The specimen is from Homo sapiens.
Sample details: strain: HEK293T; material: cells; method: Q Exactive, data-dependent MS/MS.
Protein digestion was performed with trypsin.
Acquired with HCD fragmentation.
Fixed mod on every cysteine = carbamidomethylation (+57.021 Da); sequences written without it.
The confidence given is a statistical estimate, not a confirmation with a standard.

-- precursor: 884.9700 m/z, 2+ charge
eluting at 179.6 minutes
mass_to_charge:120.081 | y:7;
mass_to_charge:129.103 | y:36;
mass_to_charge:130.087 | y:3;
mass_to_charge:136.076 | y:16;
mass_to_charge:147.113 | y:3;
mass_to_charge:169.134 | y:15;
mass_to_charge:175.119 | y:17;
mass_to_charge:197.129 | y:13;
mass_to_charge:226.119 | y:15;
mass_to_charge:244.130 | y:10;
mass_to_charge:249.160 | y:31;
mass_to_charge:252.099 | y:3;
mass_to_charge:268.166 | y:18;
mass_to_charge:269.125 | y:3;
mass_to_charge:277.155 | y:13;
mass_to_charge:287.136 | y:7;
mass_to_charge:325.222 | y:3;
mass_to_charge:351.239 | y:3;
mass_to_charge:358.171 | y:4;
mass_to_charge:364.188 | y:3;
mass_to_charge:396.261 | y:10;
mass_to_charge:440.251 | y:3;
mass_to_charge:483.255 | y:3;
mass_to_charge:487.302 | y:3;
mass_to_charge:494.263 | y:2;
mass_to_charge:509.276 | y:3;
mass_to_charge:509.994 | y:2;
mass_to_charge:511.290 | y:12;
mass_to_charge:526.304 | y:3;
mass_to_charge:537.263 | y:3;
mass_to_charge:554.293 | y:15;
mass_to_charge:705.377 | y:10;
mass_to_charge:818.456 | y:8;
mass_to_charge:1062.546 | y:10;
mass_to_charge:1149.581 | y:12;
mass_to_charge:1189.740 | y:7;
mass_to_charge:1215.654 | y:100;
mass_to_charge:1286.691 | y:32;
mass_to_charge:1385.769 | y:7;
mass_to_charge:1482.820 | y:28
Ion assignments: y1 175.12, y4 487.30, y6 705.38, y7 818.46, y11 1215.65, y12 1286.69, y13 1385.77, y14 1482.82, b2 287.14, b4 483.26, b5 554.29, b2-H2O 269.13, b5-NH3 537.26, int PV-CO 169.13, int PV 197.13, int PVA 268.17, int KPV 325.22, int KPVA 396.26, int PSNVL 511.29
Candidate peptides: {"[+43.0058]-DKPVAPSNVLSMAQLR": "very strong, 99%"}
Modified residues: carbamylation on the N-terminus; Elemental formula: C75H129N23O24S; Calculated monoisotopic mass: 1767.9302 Da; Precursor mass error: -2.7 ppm; Matched intensity: 62%; Protein's organism: Homo sapiens; Residues whose order the peaks leave open: D1-K2, P6-V9, S11-M12, A13-L15